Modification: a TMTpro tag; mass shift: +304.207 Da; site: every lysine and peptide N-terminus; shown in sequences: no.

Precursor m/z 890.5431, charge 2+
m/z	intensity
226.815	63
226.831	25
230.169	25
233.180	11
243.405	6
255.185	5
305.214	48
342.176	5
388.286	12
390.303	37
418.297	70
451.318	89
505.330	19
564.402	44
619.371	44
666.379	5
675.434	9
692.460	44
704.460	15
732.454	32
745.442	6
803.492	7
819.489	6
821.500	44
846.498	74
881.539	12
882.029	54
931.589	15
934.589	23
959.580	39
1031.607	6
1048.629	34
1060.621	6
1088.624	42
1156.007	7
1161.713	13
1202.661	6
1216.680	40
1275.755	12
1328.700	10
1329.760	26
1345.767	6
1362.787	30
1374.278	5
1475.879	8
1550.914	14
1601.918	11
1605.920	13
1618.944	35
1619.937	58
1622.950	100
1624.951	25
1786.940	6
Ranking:
1) ISNLNIEQLK	firm, 99%
Mods: only the fixed ones
Chemical formula: C67[13C]14H140N16[15N]4O23
Precursor error: -2.0 ppm
Bonds covered: 9 of 9
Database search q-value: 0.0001
Precursor neutral mass: 1779.072 Da
Residues whose order the peaks leave open: none
Peaks accounted for:
305.21,whole tag
342.18,int(NLN)
390.30,a1
418.30,b1
451.32,y1
505.33,b2
564.40,y2
619.37,b3
675.43,y3-17
692.46,y3
704.46,a4
732.45,b4
803.49,y4-18
821.50,y4
846.50,b5
881.54,precursor-18^2+
882.03,precursor-17^2+
931.59,a6
934.59,y5
959.58,b6
1031.61,y6-17
1048.63,y6
1060.62,a7
1088.62,b7
1161.71,y7
1216.68,b8
1275.76,y8
1329.76,b9
1345.77,y9-17
1362.79,y9

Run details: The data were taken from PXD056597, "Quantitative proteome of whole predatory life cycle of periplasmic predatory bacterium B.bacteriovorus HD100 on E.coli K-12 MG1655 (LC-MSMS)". The sample is from Bdellovibrio bacteriovorus HD100. Conditions of this sample: strain: HD100 and K-12 MG1655; material: cell pellet; genotype: wild type; medium: Ca/HEPES buffer. Digested with trypsin. Spectrometer: Orbitrap Fusion Lumos.